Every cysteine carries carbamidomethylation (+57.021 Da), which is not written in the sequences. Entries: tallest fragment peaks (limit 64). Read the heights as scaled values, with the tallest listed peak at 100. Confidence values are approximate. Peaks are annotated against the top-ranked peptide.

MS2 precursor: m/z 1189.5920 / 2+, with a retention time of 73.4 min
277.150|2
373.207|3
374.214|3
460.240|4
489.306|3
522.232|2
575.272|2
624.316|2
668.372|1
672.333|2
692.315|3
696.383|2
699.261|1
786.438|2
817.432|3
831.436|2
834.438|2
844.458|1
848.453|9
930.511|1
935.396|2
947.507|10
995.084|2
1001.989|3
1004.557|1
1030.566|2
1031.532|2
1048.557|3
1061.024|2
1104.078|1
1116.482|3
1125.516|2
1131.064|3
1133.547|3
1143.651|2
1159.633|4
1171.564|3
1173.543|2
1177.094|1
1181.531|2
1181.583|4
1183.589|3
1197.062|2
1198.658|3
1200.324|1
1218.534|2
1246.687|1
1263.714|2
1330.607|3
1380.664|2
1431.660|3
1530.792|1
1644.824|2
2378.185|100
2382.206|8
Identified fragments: b2+ at 277.150, y3+ at 373.207, y4+ at 460.240, y6-H2O+ at 692.315, b8-NH3+ at 831.436, b8+ at 848.453, b9-NH3+ at 930.511, b9+ at 947.507, y18++ at 1001.989, b10-H2O+ at 1030.566, b10-NH3+ at 1031.532, b10+ at 1048.557, y9+ at 1116.482, b11-H2O+ at 1143.651, y11+ at 1330.607, y12+ at 1431.660, precursor+ at 2378.185
Putative peptide: LYVTGSNLVTLTDYQSYSPEK (probable, 90%)
Chemical formula: C107H164N24O37; Monoisotopic mass: 2377.1689 Da; Mass error: +0.2 ppm; Bond coverage: 8 of 20; From protein: SusC-like TonB-dependent receptor (Fjoh_2077, A5FI67); Protein's organism: Flavobacterium johnsoniae; Observed mass: 2377.169 Da; Residues the ladder does not order: L1-Y2, T4-L8, L11-T12, D13-Y17, P19-K21

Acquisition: The analysed material came from Flavobacterium johnsoniae. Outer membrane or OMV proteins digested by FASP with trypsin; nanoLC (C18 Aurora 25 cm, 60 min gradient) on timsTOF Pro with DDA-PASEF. Experimental condition: medium: CYE medium. Digestion protease: trypsin. The data come from timsTOF Pro.